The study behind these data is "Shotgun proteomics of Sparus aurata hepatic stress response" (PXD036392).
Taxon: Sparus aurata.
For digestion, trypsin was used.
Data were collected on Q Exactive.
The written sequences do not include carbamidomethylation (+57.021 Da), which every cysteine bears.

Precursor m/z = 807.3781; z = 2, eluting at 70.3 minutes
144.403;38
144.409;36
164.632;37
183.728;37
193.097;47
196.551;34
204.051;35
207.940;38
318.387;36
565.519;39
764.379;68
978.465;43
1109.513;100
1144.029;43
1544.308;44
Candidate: GYGNIMDVETTGASAK
How sure: possible, 60%
Other possibilities: -
Annotated peaks:
* 764.379 = y8
* 978.465 = y10
* 1109.513 = y11
* 193.097 = a2